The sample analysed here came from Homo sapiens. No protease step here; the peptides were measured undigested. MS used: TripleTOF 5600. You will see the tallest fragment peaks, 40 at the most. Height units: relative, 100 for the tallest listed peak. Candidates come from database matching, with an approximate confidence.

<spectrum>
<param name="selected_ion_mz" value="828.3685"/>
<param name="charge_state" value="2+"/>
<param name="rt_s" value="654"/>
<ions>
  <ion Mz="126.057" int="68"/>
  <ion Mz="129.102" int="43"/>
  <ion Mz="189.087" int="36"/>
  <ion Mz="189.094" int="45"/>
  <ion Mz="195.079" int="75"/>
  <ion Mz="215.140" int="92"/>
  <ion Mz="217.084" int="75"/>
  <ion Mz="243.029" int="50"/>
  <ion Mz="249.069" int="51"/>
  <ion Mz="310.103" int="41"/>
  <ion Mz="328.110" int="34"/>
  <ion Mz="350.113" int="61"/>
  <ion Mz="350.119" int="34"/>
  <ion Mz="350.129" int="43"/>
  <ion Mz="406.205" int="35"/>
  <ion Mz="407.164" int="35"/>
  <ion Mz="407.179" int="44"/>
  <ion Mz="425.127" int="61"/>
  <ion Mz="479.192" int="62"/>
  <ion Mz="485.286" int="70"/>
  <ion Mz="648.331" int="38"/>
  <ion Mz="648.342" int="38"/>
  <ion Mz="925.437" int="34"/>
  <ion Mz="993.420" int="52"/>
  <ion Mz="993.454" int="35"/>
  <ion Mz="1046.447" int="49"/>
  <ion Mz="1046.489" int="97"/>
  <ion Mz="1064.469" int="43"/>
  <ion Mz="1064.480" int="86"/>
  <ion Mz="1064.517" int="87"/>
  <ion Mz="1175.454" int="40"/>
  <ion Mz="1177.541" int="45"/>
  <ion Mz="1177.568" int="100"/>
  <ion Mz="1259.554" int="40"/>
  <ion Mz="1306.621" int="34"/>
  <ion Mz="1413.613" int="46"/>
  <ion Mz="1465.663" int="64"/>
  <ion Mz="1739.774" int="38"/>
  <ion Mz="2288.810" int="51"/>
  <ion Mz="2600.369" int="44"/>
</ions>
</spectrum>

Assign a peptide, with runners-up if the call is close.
{"LEKNYTDEAIETDD": "firm"}

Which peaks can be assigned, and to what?
215.14 -> a2+ | 249.07 -> y2+ | 350.12 -> y3+ | 406.21 -> int. KNY | 485.29 -> b4+ | 648.33 -> b5+ | 993.45 -> b8+ | 1046.49 -> b9-H2O+ | 1064.48 -> b9+ | 1177.57 -> b10+ | 1306.62 -> b11+ | 1413.61 -> y12+

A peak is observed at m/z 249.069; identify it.
m/z 249.069: y2+, the last 2 residues (DD), charge 1+.